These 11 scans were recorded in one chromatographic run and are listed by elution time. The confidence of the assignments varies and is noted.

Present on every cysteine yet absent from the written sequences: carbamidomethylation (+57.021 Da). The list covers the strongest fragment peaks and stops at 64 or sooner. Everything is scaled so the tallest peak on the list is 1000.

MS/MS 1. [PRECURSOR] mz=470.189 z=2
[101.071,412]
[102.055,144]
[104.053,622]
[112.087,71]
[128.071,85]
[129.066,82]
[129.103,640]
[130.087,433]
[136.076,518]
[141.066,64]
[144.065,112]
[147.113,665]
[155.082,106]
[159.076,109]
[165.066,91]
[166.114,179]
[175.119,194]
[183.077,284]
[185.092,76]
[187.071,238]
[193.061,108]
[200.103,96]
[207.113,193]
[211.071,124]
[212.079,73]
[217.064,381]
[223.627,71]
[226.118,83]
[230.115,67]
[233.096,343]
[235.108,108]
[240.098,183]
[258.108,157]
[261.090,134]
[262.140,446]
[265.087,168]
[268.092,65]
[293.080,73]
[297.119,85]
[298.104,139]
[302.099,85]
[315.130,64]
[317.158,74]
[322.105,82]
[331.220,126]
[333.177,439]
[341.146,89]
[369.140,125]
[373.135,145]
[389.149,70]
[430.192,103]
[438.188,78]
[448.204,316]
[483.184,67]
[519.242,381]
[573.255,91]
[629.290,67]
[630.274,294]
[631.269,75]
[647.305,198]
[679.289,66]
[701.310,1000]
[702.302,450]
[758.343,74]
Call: unidentified

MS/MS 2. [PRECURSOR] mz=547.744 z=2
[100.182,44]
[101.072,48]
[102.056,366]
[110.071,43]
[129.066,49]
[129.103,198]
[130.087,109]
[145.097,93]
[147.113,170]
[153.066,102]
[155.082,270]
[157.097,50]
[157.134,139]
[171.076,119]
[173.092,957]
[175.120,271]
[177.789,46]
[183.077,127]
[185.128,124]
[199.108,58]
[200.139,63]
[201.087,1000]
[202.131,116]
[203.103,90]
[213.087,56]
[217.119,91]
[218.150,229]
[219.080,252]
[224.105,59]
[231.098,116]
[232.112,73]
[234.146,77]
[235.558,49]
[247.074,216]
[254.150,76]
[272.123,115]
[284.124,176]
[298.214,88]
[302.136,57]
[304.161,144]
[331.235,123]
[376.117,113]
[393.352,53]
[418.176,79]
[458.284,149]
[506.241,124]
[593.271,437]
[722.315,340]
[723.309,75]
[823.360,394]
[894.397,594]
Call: none found

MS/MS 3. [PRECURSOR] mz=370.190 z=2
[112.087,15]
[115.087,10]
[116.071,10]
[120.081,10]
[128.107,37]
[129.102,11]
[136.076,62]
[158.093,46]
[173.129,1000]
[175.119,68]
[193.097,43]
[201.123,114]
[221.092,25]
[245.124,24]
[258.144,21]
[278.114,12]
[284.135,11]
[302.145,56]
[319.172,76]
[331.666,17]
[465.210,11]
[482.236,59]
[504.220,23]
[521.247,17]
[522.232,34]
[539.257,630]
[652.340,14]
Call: SLGYGSR
Conf.: 99%
Annotation:
ion	m/z
y1	175.12
y3	319.17
y4	482.24
y5	539.26
y6	652.34
b2	201.12
b3	258.14
y1-NH3	158.09
y2-NH3	245.12
y3-NH3	302.15
y4-NH3	465.21
y5-H2O	521.25
y5-NH3	522.23
a2	173.13
internal-GY-CO	193.10
internal-GY	221.09
internal-GYG	278.11
imm. R-NH3	112.09
imm. Y	136.08

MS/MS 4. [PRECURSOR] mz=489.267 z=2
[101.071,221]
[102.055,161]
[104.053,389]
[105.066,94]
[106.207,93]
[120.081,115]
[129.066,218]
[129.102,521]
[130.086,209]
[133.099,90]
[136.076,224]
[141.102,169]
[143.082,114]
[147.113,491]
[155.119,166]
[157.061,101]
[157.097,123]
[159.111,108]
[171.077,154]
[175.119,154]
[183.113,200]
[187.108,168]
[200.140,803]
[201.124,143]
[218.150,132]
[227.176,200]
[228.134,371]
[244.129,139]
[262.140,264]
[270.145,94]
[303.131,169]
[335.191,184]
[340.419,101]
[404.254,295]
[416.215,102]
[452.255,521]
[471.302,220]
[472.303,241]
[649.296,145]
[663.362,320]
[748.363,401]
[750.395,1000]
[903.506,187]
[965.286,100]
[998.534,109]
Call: AGVSTNISTK
Conf.: 90%
Annotation:
ion	m/z
y1	147.11
y3	335.19
y6	663.36
y7	750.40
b2	129.07
b3	228.13
b5	416.22
y1-H2O	129.10
y1-NH3	130.09
a2	101.07
a3	200.14
internal-GVS	244.13
internal-STN	303.13

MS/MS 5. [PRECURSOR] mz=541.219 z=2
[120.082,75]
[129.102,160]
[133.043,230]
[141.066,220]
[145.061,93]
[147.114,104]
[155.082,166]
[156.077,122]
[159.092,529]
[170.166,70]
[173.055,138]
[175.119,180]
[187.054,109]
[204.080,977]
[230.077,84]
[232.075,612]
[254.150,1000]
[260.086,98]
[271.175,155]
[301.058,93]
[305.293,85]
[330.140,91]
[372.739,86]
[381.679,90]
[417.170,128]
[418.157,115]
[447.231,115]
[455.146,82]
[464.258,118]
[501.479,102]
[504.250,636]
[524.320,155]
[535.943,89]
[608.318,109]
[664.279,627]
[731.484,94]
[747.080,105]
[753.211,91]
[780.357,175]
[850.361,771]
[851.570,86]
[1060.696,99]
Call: CAWCGGQSR
Conf.: 99%
Annotation:
ion	m/z
y1	175.12
y4	447.23
y5	504.25
y6	664.28
y7	850.36
b2	232.08
b3	418.16
y7-NH3²⁺	417.17
a1	133.04
a2	204.08
internal-GGQS	330.14
imm. W	159.09

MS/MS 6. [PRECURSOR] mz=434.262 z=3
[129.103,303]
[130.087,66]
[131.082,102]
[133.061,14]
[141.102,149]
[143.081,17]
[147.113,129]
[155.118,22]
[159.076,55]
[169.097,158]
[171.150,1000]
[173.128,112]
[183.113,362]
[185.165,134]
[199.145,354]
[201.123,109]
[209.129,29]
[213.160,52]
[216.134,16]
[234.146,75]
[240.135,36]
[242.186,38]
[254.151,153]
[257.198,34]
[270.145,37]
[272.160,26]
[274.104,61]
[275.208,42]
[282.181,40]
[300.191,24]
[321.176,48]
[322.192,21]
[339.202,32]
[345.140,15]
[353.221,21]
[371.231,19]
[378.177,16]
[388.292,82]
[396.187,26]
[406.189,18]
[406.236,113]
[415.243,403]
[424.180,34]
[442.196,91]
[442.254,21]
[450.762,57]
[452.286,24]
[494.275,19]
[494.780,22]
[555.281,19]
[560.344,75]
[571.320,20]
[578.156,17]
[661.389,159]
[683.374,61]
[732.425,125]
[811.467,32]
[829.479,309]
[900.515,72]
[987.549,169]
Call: no reliable match

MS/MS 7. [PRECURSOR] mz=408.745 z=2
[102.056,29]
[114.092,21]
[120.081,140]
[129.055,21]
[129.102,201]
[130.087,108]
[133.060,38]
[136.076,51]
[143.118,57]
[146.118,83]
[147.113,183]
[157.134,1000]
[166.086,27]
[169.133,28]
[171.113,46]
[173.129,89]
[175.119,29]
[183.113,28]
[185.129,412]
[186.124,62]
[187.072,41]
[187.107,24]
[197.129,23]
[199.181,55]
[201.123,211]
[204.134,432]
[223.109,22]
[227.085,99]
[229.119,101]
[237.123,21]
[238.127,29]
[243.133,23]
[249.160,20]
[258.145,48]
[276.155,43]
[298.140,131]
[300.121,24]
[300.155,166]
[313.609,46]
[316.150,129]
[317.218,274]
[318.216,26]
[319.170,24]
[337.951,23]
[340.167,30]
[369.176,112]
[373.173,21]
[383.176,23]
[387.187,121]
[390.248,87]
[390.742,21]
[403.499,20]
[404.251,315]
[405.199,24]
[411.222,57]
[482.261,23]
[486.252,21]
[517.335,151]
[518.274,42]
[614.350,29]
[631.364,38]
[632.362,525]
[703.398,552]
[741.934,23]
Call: LADISLGK
Conf.: 98%
Annotation:
ion	m/z
y1	147.11
y2	204.13
y3	317.22
y4	404.25
y5	517.34
y6	632.36
y7	703.40
b2	185.13
b3	300.16
y1-H2O	129.10
y1-NH3	130.09
y2-H2O	186.12
y2-NH3	187.11
y6-H2O	614.35
b5-H2O	482.26
a2	157.13
internal-LG-CO	143.12
internal-LG	171.11
internal-IS-CO	173.13
internal-IS-H2O	183.11
internal-AD	187.07
internal-IS	201.12
internal-DI	229.12
internal-SLG	258.15
internal-DIS-H2O	298.14
internal-DIS	316.15
internal-ADIS	387.19

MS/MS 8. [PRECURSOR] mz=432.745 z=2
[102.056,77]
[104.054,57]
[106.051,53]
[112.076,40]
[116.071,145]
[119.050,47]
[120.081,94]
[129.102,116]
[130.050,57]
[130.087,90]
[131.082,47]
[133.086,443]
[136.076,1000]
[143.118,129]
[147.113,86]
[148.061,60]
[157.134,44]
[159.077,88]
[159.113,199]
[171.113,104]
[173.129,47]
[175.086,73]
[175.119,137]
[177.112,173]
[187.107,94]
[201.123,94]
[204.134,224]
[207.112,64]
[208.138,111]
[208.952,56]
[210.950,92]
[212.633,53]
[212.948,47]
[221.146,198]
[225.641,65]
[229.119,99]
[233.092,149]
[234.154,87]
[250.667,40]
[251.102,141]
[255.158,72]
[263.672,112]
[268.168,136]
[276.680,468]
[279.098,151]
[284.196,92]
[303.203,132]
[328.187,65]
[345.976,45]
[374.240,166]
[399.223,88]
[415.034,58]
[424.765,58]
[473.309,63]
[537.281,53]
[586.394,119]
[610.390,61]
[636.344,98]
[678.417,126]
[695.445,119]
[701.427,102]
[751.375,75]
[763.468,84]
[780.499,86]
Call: YDLVAVGK
Conf.: 99%
Annotation:
ion	m/z
y1	147.11
y2	204.13
y3	303.20
y4	374.24
y5	473.31
y6	586.39
y7	701.43
b2	279.10
y1-H2O	129.10
y1-NH3	130.09
y2-NH3	187.11
a2	251.10
internal-LVA	284.20
internal-DLV	328.19
internal-DLVA	399.22
imm. Y	136.08

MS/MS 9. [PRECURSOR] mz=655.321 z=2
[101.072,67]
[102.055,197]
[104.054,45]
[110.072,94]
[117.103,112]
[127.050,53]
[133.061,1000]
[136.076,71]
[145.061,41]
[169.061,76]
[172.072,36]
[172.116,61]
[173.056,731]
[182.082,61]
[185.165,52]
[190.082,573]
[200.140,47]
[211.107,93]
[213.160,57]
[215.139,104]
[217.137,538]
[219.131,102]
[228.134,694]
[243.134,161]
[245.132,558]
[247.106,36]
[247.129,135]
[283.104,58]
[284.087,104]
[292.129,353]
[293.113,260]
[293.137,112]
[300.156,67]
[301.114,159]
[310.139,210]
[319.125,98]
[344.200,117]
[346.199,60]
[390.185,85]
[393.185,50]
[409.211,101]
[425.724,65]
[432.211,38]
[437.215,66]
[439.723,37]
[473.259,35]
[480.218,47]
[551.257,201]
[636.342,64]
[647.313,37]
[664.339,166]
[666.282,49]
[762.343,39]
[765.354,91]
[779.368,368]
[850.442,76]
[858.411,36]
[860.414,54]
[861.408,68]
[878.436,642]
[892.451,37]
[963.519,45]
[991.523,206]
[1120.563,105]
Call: unidentified

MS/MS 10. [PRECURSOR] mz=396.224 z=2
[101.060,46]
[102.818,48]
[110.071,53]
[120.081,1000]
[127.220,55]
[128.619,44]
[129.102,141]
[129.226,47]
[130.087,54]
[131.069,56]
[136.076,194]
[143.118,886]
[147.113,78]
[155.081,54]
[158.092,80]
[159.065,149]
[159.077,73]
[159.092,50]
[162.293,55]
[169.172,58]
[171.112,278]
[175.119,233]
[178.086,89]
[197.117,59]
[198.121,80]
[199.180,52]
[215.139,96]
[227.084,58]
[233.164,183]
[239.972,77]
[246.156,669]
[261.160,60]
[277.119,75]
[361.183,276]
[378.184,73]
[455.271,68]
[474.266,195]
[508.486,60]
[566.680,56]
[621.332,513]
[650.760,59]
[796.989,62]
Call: no reliable match

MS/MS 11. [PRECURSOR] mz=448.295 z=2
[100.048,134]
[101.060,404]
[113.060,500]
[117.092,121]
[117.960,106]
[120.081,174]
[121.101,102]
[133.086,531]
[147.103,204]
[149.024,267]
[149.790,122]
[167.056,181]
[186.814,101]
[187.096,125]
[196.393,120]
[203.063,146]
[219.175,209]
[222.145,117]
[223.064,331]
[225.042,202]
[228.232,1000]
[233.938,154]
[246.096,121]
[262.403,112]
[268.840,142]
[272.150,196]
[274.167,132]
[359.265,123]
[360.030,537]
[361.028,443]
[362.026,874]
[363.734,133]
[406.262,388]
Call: unknown

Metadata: Taxon: Homo sapiens. Surface biotinylated F. nucleatum membrane proteins were bound to streptavidin agarose and incubated with HCT116 membrane proteins. Eluates were reduced, alkylated and trypsin digested, then analysed on a Q Exactive HF. Digestion: trypsin. Run on Q Exactive HF, fragmented with HCD.